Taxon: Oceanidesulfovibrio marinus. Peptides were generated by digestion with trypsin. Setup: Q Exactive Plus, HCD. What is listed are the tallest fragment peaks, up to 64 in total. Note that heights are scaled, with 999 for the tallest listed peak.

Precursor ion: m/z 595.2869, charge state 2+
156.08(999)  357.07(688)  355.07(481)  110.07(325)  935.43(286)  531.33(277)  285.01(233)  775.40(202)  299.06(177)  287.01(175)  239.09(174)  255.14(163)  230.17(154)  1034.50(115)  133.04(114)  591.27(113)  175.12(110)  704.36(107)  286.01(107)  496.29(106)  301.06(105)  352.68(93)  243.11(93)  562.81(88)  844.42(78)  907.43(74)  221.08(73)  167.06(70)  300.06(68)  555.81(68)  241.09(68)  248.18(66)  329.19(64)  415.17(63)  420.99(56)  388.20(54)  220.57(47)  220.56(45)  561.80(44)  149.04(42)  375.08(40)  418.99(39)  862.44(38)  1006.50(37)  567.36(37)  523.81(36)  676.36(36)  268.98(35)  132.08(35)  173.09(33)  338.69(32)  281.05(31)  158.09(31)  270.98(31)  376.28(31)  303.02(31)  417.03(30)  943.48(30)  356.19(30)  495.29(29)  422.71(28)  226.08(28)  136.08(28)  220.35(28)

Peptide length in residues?
8 residues in total.

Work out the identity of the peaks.
y1 +H: 156.08
y2 +V: 255.14
y3 +C[Carbamidomethyl]: 415.17
b3 +[TMT6plex]-SC[Carbamidomethyl]N: 591.27
b4 +L: 704.36
b5 +A: 775.40
b6 +C[Carbamidomethyl]: 935.43
b7 +V: 1034.50
a4: 676.36
a6: 907.43
a7: 1006.50
Imm-H: 110.07
Imm-C(cam): 133.04
cleaved tag: 230.17

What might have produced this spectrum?
[TMT6plex]-SC[Carbamidomethyl]NLAC[Carbamidomethyl]VH
Confidence: 0.98
Other possibilities: none close